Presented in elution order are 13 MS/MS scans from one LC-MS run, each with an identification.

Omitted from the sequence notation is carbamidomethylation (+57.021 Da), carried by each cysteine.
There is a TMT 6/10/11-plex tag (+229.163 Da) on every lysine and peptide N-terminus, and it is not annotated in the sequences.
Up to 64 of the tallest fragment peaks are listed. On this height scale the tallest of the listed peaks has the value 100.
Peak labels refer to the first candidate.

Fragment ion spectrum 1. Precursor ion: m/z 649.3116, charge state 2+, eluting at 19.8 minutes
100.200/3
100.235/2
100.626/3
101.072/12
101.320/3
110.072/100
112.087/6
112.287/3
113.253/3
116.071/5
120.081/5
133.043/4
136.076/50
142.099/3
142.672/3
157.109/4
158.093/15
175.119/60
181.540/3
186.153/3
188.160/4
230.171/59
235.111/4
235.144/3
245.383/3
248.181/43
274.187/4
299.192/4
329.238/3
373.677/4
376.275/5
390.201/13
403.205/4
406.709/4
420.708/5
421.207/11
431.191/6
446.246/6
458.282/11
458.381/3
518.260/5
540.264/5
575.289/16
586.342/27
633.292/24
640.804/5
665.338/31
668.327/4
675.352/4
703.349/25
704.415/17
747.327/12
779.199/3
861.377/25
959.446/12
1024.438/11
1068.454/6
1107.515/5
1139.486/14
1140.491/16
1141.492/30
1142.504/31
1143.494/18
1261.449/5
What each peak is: 175.119 y1; 230.171 intact tag; 136.076 imm(Y); 665.338 y5; 861.377 b5; 633.292 b3; 158.093 y1-NH3; 390.201 b1; 747.327 b4; 101.072 imm(Q); 1024.438 b6; 112.087 imm(R-NH3); 640.804 precursor-NH3^2; 518.260 b2; 274.187 y2; 157.109 y1-H2O; 133.043 imm(C(cam))
Proposed peptide: CQDNNYVR
Certainty: 0.99
Mods: only the fixed ones
Explained intensity: 40%
Bond coverage: 7 of 7
Source protein: Macrophage-expressed gene 1 protein (MPEG1, A0A669DLU0)
Taxon: Oreochromis niloticus
Precursor neutral mass: 1296.609 Da
Further peaks fit a co-eluting peptide: TDEQHFGAYQHNGGR [z=3] - 403.205 y4; 446.246 b2; 540.264 y5; 575.289 b3; 668.327 y6; 703.349 b4; 959.446 y9

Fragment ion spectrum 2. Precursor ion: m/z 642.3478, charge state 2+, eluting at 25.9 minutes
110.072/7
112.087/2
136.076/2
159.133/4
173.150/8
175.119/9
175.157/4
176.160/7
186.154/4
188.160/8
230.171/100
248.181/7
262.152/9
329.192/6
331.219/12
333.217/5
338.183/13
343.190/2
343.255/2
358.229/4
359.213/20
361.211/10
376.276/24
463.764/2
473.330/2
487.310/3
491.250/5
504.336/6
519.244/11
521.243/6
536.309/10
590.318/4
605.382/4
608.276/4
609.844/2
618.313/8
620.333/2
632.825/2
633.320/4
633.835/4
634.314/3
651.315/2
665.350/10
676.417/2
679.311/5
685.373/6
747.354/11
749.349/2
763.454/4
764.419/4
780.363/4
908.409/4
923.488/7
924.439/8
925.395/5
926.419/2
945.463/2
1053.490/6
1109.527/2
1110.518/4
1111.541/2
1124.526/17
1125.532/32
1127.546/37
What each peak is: 230.171 intact tag; 376.276 y1; 361.211 b1; 923.488 y6; 504.336 y2; 521.243 b2; 679.311 b4; 333.217 a1; 605.382 y3; 908.409 b6; 608.276 b3; 780.363 b5; 633.835 precursor-NH3^2; 763.454 y5; 487.310 y2-NH3; 676.417 y4; 651.315 a4
Proposed peptide: MCSATQK
Certainty: 0.99
Mods: only the fixed ones
Explained intensity: 37%
Bond coverage: 6 of 6
Source protein: Pinin (PNN, A0A669CZ01)
Taxon: Oreochromis niloticus
Precursor neutral mass: 1282.681 Da

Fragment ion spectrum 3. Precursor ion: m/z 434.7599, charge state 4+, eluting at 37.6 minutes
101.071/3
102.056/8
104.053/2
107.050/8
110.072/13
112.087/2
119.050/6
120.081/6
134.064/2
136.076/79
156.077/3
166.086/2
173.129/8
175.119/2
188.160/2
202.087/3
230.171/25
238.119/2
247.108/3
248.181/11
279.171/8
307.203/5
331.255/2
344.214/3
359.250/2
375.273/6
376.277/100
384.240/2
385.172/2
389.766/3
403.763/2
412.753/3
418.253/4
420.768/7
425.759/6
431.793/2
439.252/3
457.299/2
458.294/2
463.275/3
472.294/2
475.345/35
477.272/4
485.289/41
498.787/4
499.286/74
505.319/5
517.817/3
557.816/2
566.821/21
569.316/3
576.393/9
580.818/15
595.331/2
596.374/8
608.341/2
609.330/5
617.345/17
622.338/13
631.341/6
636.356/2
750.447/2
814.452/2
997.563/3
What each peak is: 376.277 y1; 136.076 imm(Y); 499.286 b7^2; 475.345 y2; 230.171 intact tag; 580.818 b8^2; 622.338 b9-H2O^2; 576.393 y3; 102.056 imm(E); 596.374 b3-NH3; 425.759 b6-H2O^2; 631.341 b9^2; 307.203 b3^2; 344.214 b1; 997.563 b7; 384.240 b5^2; 457.299 b2; 385.172 internal PGTE; 112.087 imm(R-NH3); 359.250 y1-NH3; 750.447 b5-NH3
Proposed peptide: NLRPGTEYTVK
Certainty: 0.99
Mods: only the fixed ones
Explained intensity: 63%
Bond coverage: 8 of 10
Source protein: Fibronectin (FN1, I3J5Q9)
Taxon: Oreochromis niloticus
Precursor neutral mass: 1735.010 Da

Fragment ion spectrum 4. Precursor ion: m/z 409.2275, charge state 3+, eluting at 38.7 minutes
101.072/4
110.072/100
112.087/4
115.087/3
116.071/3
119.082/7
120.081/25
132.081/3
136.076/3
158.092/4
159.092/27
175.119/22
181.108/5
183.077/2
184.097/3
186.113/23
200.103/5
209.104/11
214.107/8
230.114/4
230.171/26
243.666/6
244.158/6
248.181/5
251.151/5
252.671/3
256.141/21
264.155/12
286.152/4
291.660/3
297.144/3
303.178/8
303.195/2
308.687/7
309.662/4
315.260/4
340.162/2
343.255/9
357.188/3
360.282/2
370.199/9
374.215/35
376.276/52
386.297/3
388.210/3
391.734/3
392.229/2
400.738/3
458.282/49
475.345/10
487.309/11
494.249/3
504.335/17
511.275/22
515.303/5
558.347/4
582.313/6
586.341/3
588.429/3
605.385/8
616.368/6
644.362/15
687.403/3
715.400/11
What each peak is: 110.072 imm(H); 458.282 b2; 374.215 y3; 159.092 imm(W); 230.171 intact tag; 511.275 y4; 175.119 y1; 256.141 y4^2; 644.362 b3; 209.104 internal AH; 715.400 b4; 343.255 b1; 303.178 y2; 616.368 a3; 582.313 y5; 200.103 internal AQ; 181.108 internal AH-CO; 158.092 y1-NH3; 101.072 imm(Q); 315.260 a1; 112.087 imm(R-NH3); 286.152 y2-NH3; 291.660 y5^2; 687.403 a4; 357.188 y3-NH3; 494.249 y4-NH3
Proposed peptide: LDWAHAQR
Certainty: 0.99
Mods: only the fixed ones
Explained intensity: 59%
Bond coverage: 7 of 7
Source protein: Ladderlectin (LOC100690771, A0A669BZ54)
Taxon: Oreochromis niloticus
Precursor neutral mass: 1224.661 Da

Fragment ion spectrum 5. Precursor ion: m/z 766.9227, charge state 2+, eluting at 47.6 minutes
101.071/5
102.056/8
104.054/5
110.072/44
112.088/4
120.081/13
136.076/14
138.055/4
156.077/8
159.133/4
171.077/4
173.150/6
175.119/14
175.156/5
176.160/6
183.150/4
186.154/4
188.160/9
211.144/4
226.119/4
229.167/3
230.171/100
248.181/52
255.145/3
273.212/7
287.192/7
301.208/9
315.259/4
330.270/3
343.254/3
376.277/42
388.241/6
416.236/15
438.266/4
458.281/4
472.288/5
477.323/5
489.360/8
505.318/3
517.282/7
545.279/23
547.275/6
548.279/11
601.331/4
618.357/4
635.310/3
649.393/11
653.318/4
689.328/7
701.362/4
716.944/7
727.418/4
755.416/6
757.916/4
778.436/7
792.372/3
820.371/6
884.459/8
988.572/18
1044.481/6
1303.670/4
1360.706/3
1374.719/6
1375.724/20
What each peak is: 230.171 intact tag; 376.277 y1; 545.279 b3; 988.572 y6; 416.236 b2; 649.393 y3; 884.459 b6; 102.056 imm(E); 489.360 y2; 517.282 a3; 778.436 y4; 287.192 b1; 1044.481 b7; 388.241 a2; 755.416 b5; 757.916 precursor-H2O^2; 727.418 a5
Proposed peptide: GEEPIECIK
Certainty: 0.99
Mods: only the fixed ones
Explained intensity: 44%
Bond coverage: 7 of 8
Source protein: La ribonucleoprotein 1B (larp1b, I3K3A7)
Taxon: Oreochromis niloticus
Precursor neutral mass: 1531.831 Da

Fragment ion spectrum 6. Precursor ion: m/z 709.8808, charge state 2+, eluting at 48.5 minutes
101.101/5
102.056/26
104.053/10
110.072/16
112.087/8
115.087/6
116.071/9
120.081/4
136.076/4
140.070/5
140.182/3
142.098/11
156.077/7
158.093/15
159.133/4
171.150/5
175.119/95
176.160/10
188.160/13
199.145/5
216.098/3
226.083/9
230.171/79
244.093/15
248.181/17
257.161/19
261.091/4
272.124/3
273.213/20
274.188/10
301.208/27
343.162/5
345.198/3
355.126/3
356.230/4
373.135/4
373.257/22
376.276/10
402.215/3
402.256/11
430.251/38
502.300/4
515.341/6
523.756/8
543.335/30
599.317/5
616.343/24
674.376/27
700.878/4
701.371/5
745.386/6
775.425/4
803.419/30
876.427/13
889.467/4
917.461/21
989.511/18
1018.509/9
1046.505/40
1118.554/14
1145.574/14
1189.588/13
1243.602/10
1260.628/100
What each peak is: 175.119 y1; 230.171 intact tag; 1046.505 b7; 430.251 b2; 543.335 b3; 803.419 b5; 674.376 b4; 301.208 b1; 102.056 imm(E); 616.343 y5; 373.257 y3; 917.461 b6; 273.213 a1; 257.161 y2-NH3; 989.511 y8; 158.093 y1-NH3; 244.093 internal EN; 1145.574 b8; 1118.554 y9; 876.427 y7; 402.256 a2; 104.053 imm(M); 274.188 y2; 226.083 internal EN-H2O; 1018.509 a7; 112.087 imm(R-NH3); 745.386 y6; 515.341 a3; 343.162 internal NEV; 599.317 y5-NH3; 701.371 precursor-NH3^2; 199.145 internal VV; 171.150 internal VV-CO; 775.425 a5; 700.878 precursor-H2O^2; 373.135 internal ENE; 502.300 y4; 356.230 y3-NH3; 261.091 internal ME; 889.467 a6; 355.126 internal ENE-H2O; 216.098 internal EN-CO
Proposed peptide: AELMENEVVR
Certainty: 0.99
Mods: only the fixed ones
Explained intensity: 73%
Bond coverage: 9 of 9
Source protein: Microsomal glutathione S-transferase 1 (LOC109194535, I3JNZ6)
Taxon: Oreochromis niloticus
Precursor neutral mass: 1417.747 Da

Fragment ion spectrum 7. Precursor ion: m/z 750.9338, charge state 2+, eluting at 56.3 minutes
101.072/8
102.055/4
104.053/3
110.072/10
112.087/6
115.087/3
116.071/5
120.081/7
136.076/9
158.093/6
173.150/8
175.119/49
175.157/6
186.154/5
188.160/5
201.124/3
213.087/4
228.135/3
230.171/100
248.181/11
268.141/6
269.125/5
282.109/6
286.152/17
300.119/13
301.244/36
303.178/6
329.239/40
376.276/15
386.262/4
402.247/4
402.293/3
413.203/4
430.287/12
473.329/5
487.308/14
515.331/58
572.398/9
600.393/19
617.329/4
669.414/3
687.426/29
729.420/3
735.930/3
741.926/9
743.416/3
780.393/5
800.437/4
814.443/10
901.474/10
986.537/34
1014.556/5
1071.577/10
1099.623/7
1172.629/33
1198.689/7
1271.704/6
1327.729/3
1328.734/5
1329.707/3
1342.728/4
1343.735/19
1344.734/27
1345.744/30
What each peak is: 230.171 intact tag; 515.331 y4; 175.119 y1; 329.239 b1; 301.244 a1; 986.537 b8; 1172.629 y11; 687.426 b5; 600.393 b4; 286.152 y2-NH3; 487.308 b3; 300.119 internal PSD; 430.287 b2; 814.443 y7; 901.474 y8; 1071.577 y10; 572.398 a4; 741.926 precursor-H2O^2; 101.072 imm(Q); 1099.623 b9; 1198.689 b10; 158.093 y1-NH3; 112.087 imm(R-NH3); 282.109 internal PSD-H2O; 303.178 y2; 1014.556 y9; 402.247 y3; 413.203 internal PSDL; 228.135 internal VQ; 201.124 internal LS; 402.293 a2; 669.414 b5-H2O
Proposed peptide: VTGLSPSDLVQR
Certainty: 0.99
Mods: only the fixed ones
Explained intensity: 71%
Bond coverage: 9 of 11
Source protein: Arf-GAP with coiled-coil, ANK repeat and PH domain-containing protein (ACAP1, A0A669F0G5)
Taxon: Oreochromis niloticus
Precursor neutral mass: 1499.853 Da

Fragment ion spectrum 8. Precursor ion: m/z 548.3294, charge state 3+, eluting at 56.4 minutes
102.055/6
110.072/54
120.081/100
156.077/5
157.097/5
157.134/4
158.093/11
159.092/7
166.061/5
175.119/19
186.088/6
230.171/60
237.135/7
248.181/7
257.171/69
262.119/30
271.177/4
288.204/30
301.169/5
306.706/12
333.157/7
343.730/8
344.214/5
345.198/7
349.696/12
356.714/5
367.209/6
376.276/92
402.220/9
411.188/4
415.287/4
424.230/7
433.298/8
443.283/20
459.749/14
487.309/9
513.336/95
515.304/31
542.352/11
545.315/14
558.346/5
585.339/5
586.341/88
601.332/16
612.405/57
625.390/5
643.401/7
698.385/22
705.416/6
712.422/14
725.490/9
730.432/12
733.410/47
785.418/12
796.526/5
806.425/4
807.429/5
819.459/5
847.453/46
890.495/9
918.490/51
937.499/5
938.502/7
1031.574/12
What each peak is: 120.081 imm(F); 513.336 y2; 376.276 y1; 586.341 b4; 257.171 y2^2; 230.171 intact tag; 612.405 y3; 110.072 imm(H); 918.490 b7; 733.410 b5; 847.453 b6; 515.304 b3; 262.119 internal FN; 306.706 y3^2; 1031.574 b8; 158.093 internal NA-CO; 725.490 y4; 890.495 a7; 402.220 b2; 487.309 a3; 333.157 internal AFN; 237.135 internal VH; 345.198 b1; 186.088 internal NA; 705.416 a5; 819.459 a6; 558.346 a4; 796.526 y5
Proposed peptide: DGLAFNAIVHK
Certainty: 0.99
Mods: only the fixed ones
Explained intensity: 74%
Bond coverage: 10 of 10
Source protein: Spectrin beta chain (SPTBN2, A0A669F186)
Taxon: Oreochromis niloticus
Precursor neutral mass: 1641.966 Da

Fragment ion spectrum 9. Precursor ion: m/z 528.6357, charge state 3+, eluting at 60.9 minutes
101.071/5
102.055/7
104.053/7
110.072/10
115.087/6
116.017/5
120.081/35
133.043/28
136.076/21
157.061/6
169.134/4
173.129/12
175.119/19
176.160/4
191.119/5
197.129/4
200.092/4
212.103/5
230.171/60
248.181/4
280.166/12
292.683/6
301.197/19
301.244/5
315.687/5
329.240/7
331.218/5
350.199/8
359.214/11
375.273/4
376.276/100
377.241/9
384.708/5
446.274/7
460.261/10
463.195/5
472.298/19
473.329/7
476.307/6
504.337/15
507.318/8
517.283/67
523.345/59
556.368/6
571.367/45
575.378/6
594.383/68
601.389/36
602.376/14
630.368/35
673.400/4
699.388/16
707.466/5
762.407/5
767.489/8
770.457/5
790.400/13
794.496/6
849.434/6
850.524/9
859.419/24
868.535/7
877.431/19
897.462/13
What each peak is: 376.276 y1; 594.383 y3; 517.283 b3; 230.171 intact tag; 523.345 y2; 120.081 imm(F); 630.368 b4; 133.043 imm(C(cam)); 859.419 b6-H2O; 877.431 b6; 602.376 a4; 790.400 b5; 460.261 b2; 102.055 imm(E); 849.434 a6; 794.496 y5; 707.466 y4; 762.407 a5; 331.218 b1
Proposed peptide: TEGICSIAFK
Certainty: 0.99
Mods: only the fixed ones
Explained intensity: 57%
Bond coverage: 9 of 9
Source protein: Complement C3 (LOC100709003, A0A1D8V6Y7)
Taxon: Oreochromis niloticus
Precursor neutral mass: 1582.885 Da
Further peaks fit a co-eluting peptide: EIVPVTIPQK [z=3] - 472.298 b2; 504.337 y2; 571.367 b3; 601.389 y3; 767.489 b5; 868.535 b6

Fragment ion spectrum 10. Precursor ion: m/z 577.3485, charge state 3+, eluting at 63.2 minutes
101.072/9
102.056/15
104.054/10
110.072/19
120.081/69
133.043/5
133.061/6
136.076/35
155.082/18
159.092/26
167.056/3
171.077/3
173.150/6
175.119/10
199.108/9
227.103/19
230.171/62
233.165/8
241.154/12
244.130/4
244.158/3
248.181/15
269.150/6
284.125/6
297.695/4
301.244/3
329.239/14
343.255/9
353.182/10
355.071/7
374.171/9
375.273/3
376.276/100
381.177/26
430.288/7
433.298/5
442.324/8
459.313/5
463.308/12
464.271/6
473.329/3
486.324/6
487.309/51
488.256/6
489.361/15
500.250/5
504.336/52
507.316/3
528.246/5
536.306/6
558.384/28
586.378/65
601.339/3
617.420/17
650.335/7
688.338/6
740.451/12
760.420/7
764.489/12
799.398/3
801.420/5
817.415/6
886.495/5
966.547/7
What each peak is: 376.276 y1; 120.081 imm(F); 586.378 b4; 230.171 intact tag; 504.336 y2; 487.309 b3; 558.384 a4; 381.177 internal PGPE; 227.103 internal PE; 155.082 internal PG; 617.420 y3; 102.056 imm(E); 329.239 b1; 740.451 b6; 764.489 y4; 374.171 internal PEF; 101.072 imm(Q); 199.108 internal PE-CO; 966.547 b8; 430.288 b2; 284.125 internal GPE; 486.324 y2-H2O; 459.313 a3; 528.246 internal PGPEF; 301.244 a1; 244.158 y2-NH3^2
Proposed peptide: VTGVPGPEFIQK
Certainty: 0.99
Mods: only the fixed ones
Explained intensity: 67%
Bond coverage: 9 of 11
Source protein: mitogen-activated protein kinase (mapk13, A0A669C471)
Taxon: Oreochromis niloticus
Precursor neutral mass: 1729.024 Da

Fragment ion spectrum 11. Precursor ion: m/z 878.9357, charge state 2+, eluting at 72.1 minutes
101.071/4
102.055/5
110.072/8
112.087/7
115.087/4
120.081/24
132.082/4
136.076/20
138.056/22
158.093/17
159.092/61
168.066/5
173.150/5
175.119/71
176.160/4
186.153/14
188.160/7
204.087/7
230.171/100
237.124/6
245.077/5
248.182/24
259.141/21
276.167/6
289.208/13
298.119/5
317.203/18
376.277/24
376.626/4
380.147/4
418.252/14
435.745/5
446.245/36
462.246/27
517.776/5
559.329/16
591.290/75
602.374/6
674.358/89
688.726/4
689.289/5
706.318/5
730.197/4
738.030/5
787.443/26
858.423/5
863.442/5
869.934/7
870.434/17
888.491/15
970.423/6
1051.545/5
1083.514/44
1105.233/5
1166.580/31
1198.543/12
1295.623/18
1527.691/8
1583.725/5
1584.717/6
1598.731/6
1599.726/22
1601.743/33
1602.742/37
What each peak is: 230.171 intact tag; 674.358 b4; 591.290 y4; 175.119 y1; 159.092 imm(W); 1083.514 y8; 446.245 b2; 1166.580 b8; 462.246 y3; 787.443 b5; 259.141 y2-NH3; 136.076 imm(Y); 317.203 b1; 1295.623 b9; 158.093 y1-NH3; 559.329 b3; 888.491 b6; 418.252 a2; 289.208 a1; 1198.543 y9; 112.087 imm(R-NH3); 869.934 precursor-H2O^2; 970.423 y7; 276.167 y2; 102.055 imm(E); 245.077 internal DE; 706.318 y5; 1051.545 b7; 689.289 y5-NH3; 380.147 internal TYD
Proposed peptide: SELDITYDEWTR
Certainty: 0.99
Mods: only the fixed ones
Explained intensity: 69%
Bond coverage: 11 of 11
Precursor neutral mass: 1755.857 Da

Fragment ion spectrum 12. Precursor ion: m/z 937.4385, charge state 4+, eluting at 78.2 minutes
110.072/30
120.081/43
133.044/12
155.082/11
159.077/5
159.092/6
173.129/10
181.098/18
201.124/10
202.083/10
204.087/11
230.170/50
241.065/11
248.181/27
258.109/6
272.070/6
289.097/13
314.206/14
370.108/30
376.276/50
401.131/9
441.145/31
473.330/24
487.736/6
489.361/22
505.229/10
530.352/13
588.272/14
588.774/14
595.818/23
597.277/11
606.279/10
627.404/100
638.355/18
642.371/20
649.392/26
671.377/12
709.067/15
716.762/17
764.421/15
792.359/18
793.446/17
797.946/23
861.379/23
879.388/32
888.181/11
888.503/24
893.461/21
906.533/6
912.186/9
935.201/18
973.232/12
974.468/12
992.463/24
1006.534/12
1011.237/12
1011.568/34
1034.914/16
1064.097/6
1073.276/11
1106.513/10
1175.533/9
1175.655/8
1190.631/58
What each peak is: 1190.631 y8; 376.276 y1; 230.170 intact tag; 879.388 b5; 649.392 y3; 595.818 y8^2; 861.379 b5-H2O; 489.361 y2; 893.461 y5; 792.359 b4; 764.421 y4; 588.272 b3-H2O; 974.468 b6-H2O; 133.044 imm(C(cam)); 606.279 b3; 1106.513 b7; 505.229 b2; 1175.533 b8-H2O; 159.092 imm(W)
Proposed peptide: CDTWSINSVSDDTASIECQSAPTVEDCLK
Certainty: 0.90
Mods: only the fixed ones
Explained intensity: 35%
Bond coverage: 11 of 28
Precursor neutral mass: 3745.725 Da

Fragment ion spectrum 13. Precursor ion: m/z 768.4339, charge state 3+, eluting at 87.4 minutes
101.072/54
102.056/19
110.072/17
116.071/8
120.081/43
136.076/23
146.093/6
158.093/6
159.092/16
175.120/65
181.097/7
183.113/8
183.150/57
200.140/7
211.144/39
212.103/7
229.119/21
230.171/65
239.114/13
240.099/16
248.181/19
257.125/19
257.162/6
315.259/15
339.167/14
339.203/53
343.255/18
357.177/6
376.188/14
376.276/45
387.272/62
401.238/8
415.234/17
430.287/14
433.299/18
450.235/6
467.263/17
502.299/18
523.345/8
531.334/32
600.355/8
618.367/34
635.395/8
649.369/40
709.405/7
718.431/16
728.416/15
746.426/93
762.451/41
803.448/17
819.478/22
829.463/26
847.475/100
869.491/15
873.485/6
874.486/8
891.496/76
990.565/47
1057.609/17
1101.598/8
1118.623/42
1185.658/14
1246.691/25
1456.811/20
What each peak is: 847.475 b6; 746.426 b5; 891.496 y7; 175.120 y1; 230.171 intact tag; 387.272 y3; 183.150 internal PL-CO; 101.072 imm(Q); 339.203 internal PLQ; 990.565 y8; 120.081 imm(F); 1118.623 y9; 762.451 y6; 649.369 y5; 211.144 internal PL; 618.367 b4; 531.334 b3; 829.463 b6-H2O; 1246.691 y10; 819.478 a6; 229.119 internal VE; 1456.811 y12; 257.125 internal QQ; 102.056 imm(E); 502.299 y4; 343.255 b1; 467.263 internal PLQQ; 1057.609 b8; 718.431 a5; 728.416 b5-H2O; 315.259 a1; 376.188 internal LFD; 339.167 internal QVE-H2O; 430.287 b2; 1101.598 y9-NH3; 600.355 b4-H2O; 257.162 y2-NH3; 873.485 y7-H2O; 357.177 internal QVE; 158.093 y1-NH3
Proposed peptide: LSTSQTPLQQVELFDLVR
Certainty: 0.99
Mods: only the fixed ones
Explained intensity: 80%
Bond coverage: 15 of 17
Source protein: carnitine O-palmitoyltransferase (CPT1A, I3KAU8)
Taxon: Oreochromis niloticus
Precursor neutral mass: 2302.280 Da

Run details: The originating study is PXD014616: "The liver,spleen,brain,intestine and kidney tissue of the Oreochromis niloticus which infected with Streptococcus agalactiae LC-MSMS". Taxon: Oreochromis niloticus niloticus. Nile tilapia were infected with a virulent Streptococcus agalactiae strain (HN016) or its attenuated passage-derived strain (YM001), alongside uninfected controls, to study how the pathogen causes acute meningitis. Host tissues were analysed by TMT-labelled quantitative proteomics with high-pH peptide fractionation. Conditions of this sample: fraction: 5. For digestion, trypsin was used. Acquired on Q Exactive with HCD.